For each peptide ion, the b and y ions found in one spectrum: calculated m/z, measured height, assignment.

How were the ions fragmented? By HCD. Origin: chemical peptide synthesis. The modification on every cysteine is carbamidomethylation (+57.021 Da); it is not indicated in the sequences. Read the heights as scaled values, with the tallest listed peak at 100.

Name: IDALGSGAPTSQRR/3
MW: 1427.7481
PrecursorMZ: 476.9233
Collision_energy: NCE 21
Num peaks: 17
175.119 1 y1
229.118 24 b2
300.155 22 b3
372.709 1 y6(2+)
408.228 1 y7(2+)
413.239 4 b4
436.738 6 y8(2+)
470.261 1 b5
480.254 10 y9(2+)
508.765 100 y10(2+)
557.293 1 b6
565.307 29 y11(2+)
600.826 75 y12(2+)
614.314 1 b7
658.339 46 y13(2+)
685.352 1 b8
744.411 1 y6

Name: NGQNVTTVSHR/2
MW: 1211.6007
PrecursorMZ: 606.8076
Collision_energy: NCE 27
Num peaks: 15
172.072 2 b2
175.119 17 y1
300.130 29 b3
312.178 5 y2
399.210 42 y3
414.173 19 b4
457.246 3 y8(2+)
498.278 11 y4
513.242 23 b5
521.275 16 y9(2+)
549.786 23 y10(2+)
599.326 29 y5
700.374 100 y6
799.442 29 y7
913.485 50 y8

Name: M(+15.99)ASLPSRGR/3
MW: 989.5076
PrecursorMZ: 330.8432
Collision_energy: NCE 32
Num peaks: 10
175.119 38 y1
219.080 3 b2
232.140 12 y2
238.140 12 y4(2+)
286.667 100 y5(2+)
343.209 24 y6(2+)
386.725 36 y7(2+)
422.243 19 y8(2+)
475.274 6 y4
572.326 24 y5

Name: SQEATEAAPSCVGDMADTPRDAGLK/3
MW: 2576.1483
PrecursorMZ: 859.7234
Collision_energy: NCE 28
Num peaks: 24
147.113 6 y1
216.098 34 b2
345.140 18 b3
388.255 11 y4
416.178 10 b4
517.225 4 b5
646.268 4 b6
756.436 10 y7
788.342 5 b8
846.888 11 y16(2+)
857.484 21 y8
895.414 100 y17(2+)
930.933 42 y18(2+)
966.451 26 y19(2+)
972.511 6 y9
1030.972 13 y20(2+)
1043.548 5 y10
1081.496 17 y21(2+)
1117.015 14 y22(2+)
1174.589 11 y11
1181.536 13 y23(2+)
1346.637 14 y13
1445.705 5 y14
1789.821 5 y17

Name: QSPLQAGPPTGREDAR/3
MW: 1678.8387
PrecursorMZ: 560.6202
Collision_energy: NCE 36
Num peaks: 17
175.119 9 y1
216.098 6 b2
246.156 100 y2
313.151 1 b3
361.183 3 y3
426.235 3 b4
451.228 4 y8(2+)
490.226 1 y4
499.754 12 y9(2+)
528.265 26 y10(2+)
563.784 37 y11(2+)
627.813 39 y12(2+)
684.355 19 y13(2+)
732.881 59 y14(2+)
753.371 5 b15(2+)
776.397 5 y15(2+)
1055.523 1 y10

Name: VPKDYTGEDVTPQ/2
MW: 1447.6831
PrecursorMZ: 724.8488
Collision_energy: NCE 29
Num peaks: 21
147.076 6 y1
197.128 1 b2
244.129 100 y2
325.223 1 b3
345.177 10 y3
440.250 1 b4
503.230 3 b9(2+)
552.764 1 b10(2+)
603.288 4 b11(2+)
651.814 2 b12(2+)
675.315 1 y12(2+)
704.361 2 b6
761.383 1 b7
846.384 1 y8
890.425 2 b8
1005.452 6 b9
1009.447 2 y9
1104.521 8 b10
1205.568 29 b11
1252.569 1 y11
1349.622 1 y12

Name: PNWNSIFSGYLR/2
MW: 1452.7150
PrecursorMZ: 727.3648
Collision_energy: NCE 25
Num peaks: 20
175.119 14 y1
212.103 87 b2
288.203 11 y2
398.182 35 b3
451.266 6 y3
508.288 18 y4
512.225 28 b4
595.320 38 y5
599.257 15 b5
621.817 10 y10(2+)
678.838 11 y11(2+)
712.341 15 b6
742.388 100 y6
855.472 43 y7
859.410 4 b7
942.504 58 y8
1056.547 68 y9
1242.627 88 y10
1279.611 2 b11
1356.670 21 y11

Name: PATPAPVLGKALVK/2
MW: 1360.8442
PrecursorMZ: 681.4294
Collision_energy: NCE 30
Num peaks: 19
147.113 25 y1
169.097 73 b2
246.181 6 y2
270.145 96 b3
430.302 4 y4
438.235 13 b5
462.816 44 y9(2+)
498.334 11 y10(2+)
546.861 37 y11(2+)
558.397 3 y5
597.384 38 y12(2+)
615.419 10 y6
728.503 11 y7
827.571 4 y8
924.624 64 y9
995.661 15 y10
1092.714 100 y11
1193.762 13 y12
1264.799 7 y13

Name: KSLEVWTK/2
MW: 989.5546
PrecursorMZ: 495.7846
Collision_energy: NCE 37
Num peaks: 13
147.113 58 y1
216.134 9 b2
248.160 86 y2
329.218 4 b3
434.240 100 y3
458.261 8 b4
533.308 46 y4
557.329 21 b5
662.351 30 y5
743.409 8 b6
775.435 34 y6
844.456 15 b7
862.467 79 y7

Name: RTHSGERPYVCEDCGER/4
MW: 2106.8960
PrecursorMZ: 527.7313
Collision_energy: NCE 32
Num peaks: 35
175.119 14 y1
181.095 1 y3(2+)
198.111 10 b3(2+)
241.627 9 b4(2+)
258.156 2 b2
261.110 4 y4(2+)
270.138 2 b5(2+)
304.162 5 y2
318.624 3 y5(2+)
334.659 1 b6(2+)
361.183 40 y3
362.181 24 b9(3+)
395.204 23 b10(3+)
395.215 23 b3
412.710 7 b7(2+)
448.547 9 b11(3+)
463.161 7 y7(2+)
491.561 4 b12(3+)
521.214 67 y4
523.886 6 y12(3+)
529.904 7 b13(3+)
539.268 2 b5
542.768 70 b9(2+)
592.302 100 b10(2+)
636.241 54 y5
668.311 3 b6
672.317 32 b11(2+)
720.803 2 y11(2+)
736.839 21 b12(2+)
765.283 27 y6
794.352 30 b13(2+)
813.835 14 y13(2+)
857.351 15 y14(2+)
925.314 17 y7
1284.498 1 y10

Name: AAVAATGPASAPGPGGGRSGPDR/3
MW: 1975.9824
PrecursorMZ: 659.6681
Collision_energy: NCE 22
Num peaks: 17
143.081 2 b2
175.119 2 y1
242.150 18 b3
313.187 23 b4
384.224 23 b5
485.272 21 b6
542.293 17 b7
555.276 13 y12(2+)
590.794 9 y13(2+)
634.311 6 y14(2+)
669.829 2 y15(2+)
718.355 95 y16(2+)
746.866 100 y17(2+)
797.390 84 y18(2+)
832.909 52 y19(2+)
868.427 35 y20(2+)
917.961 5 y21(2+)

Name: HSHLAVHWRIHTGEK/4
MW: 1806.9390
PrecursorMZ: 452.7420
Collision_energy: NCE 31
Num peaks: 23
147.113 84 y1
181.582 8 b3(2+)
225.098 54 b2
238.124 29 b4(2+)
273.643 32 b5(2+)
333.177 10 y3
362.157 45 b3
388.540 23 y9(3+)
421.563 7 y10(3+)
434.225 25 y4
445.242 8 y11(3+)
511.604 24 b13(3+)
513.778 34 y8(2+)
528.623 29 y13(3+)
546.278 41 b5
554.618 34 b14(3+)
557.634 26 y14(3+)
571.283 7 y5
582.307 100 y9(2+)
631.841 34 y10(2+)
645.347 8 b6
667.360 55 y11(2+)
723.902 31 y12(2+)

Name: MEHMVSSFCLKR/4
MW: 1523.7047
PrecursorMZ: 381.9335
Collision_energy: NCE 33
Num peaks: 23
175.119 55 y1
199.578 2 b3(2+)
208.653 2 y3(2+)
261.090 1 b2
265.099 1 b4(2+)
288.668 20 y4(2+)
303.214 31 y2
362.202 35 y5(2+)
398.149 60 b3
405.718 36 y6(2+)
416.298 53 y3
422.214 12 y10(3+)
449.234 48 y7(2+)
465.229 1 y11(3+)
498.768 11 y8(2+)
529.190 6 b4
564.289 5 y9(2+)
576.329 100 y4
628.258 1 b5
723.397 37 y5
810.429 17 y6
897.461 32 y7
996.530 4 y8